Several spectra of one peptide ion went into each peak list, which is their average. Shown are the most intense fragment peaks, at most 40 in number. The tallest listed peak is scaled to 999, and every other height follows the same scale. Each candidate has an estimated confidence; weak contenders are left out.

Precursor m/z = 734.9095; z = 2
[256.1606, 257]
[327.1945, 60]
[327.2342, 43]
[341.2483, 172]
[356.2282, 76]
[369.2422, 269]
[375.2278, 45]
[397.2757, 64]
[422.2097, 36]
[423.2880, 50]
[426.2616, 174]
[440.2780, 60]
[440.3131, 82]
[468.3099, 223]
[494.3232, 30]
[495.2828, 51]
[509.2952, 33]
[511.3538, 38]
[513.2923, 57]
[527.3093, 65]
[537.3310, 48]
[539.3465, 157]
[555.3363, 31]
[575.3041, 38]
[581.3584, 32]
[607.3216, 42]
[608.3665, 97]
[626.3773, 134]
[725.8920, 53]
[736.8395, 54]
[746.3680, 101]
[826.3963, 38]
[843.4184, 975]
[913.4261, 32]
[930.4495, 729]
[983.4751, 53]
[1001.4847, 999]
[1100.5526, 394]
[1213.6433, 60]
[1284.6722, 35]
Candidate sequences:
1. IAALVASPGNAELSR: 0.99
Elemental formula: C63H109N19O21
Monoisotopic mass: 1467.8045 Da
Residues whose order the peaks leave open: I1-A2, G9-N10, A11-E12, L13-R15
Fragment assignments:
- 375.2278: y3 +LSR
- 575.3041: y5 +AE
- 746.3680: y7 +GN
- 843.4184: y8 +P
- 422.2097: y8^2+
- 930.4495: y9 +S
- 1001.4847: y10 +A
- 1100.5526: y11 +V
- 1213.6433: y12 +L
- 607.3216: y12^2+
- 1284.6722: y13 +A
- 256.1606: b3 +IAA
- 369.2422: b4 +L
- 468.3099: b5 +V
- 539.3465: b6 +A
- 626.3773: b7 +S
- 826.3963: y8-17
- 913.4261: y9-17
- 983.4751: y10-18
- 608.3665: b7-18
- 341.2483: a4
- 440.3131: a5
- 511.3538: a6
- 725.8920: parent-18^2+

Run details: In terms of species, the sample is from Zea mays. The peptide ions were fragmented by CID.